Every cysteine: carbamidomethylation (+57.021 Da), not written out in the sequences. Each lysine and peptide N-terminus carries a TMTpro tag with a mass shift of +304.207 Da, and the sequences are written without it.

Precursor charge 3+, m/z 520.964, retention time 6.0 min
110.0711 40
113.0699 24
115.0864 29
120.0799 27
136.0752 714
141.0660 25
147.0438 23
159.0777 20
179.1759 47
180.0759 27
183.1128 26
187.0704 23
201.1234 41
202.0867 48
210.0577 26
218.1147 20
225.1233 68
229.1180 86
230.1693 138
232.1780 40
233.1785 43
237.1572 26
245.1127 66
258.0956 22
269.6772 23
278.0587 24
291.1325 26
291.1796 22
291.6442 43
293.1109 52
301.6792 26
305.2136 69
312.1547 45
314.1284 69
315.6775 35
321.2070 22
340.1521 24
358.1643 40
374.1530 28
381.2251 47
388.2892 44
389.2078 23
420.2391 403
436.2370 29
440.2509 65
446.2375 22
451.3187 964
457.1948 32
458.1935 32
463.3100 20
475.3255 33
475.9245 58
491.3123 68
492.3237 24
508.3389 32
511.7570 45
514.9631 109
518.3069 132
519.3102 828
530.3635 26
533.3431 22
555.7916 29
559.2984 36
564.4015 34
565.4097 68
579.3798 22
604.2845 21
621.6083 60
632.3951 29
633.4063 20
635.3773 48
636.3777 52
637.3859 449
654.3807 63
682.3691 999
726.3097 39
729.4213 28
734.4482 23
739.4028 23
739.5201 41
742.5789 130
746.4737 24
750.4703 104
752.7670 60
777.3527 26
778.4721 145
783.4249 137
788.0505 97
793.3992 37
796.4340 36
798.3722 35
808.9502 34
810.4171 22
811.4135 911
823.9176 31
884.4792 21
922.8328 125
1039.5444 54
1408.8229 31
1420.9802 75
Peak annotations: {"y1 +K": 451.3187, "y3 +DA": 637.3859, "y4 +L": 750.4703, "y5++ +E": 440.2509, "b1 +D": 420.2391, "b2 +V": 519.3102, "b3 +Y": 682.3691, "b4 +E": 811.4135, "b6 +LD": 1039.5444, "b4-H2O": 793.3992, "a2": 491.3123, "a3": 654.3807, "precursor-H2O+++": 514.9631, "internal DA-CO": 159.0777, "internal DA": 187.0704, "internal LD-CO": 201.1234, "internal LD": 229.1180, "internal YE": 293.1109, "immonium Y": 136.0752, "tag ion": 305.2136}
Sequences that fit:
  DVYELDAK (99%)
Molecular formula: C58[13C]14H115N11[15N]4O22
Explained intensity: 64%
Backbone bonds with an ion: 7 of 7
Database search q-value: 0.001
Source protein: Acid ceramidase (ASAH1, Q13510)
Protein's organism: Homo sapiens
Peptide ends: one end was not made by the enzyme
Order not shown by the fragments: none

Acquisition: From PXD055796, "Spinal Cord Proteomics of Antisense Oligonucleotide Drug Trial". The sample originates from Homo sapiens. Experimental condition: run type: fraction series; material: spinal cord tissue; extract: high-pH reversed-phase peptide fraction; fraction: 57. The digest was prepared with trypsin. Mass spectrometer: Orbitrap Astral. Fragmentation method: HCD.